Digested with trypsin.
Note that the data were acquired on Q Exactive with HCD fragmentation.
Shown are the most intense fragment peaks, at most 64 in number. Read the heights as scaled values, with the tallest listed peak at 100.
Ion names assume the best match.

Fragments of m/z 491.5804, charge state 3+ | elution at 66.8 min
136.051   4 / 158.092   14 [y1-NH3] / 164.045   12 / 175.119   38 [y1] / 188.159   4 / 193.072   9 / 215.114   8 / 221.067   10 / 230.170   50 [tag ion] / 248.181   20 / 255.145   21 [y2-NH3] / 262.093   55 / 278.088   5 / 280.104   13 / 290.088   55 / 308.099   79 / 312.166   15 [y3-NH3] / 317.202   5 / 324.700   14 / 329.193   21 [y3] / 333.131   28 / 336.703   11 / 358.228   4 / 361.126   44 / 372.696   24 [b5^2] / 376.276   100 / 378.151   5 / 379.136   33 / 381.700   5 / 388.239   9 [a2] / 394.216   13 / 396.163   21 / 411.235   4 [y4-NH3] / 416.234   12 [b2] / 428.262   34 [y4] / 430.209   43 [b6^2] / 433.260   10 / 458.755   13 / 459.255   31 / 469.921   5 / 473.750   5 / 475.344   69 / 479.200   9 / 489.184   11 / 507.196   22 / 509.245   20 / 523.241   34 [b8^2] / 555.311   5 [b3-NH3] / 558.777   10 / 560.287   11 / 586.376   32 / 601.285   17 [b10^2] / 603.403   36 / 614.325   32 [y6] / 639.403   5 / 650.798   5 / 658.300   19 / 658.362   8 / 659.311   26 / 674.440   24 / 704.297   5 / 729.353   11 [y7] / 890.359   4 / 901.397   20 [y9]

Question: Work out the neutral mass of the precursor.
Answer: 1471.719 Da; that is (m/z − 1.00728) times 3.

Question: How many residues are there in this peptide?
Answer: A total of 12 residues.

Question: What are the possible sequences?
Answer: {"(+229.16)-GERGDDGEVGPR": "99%"}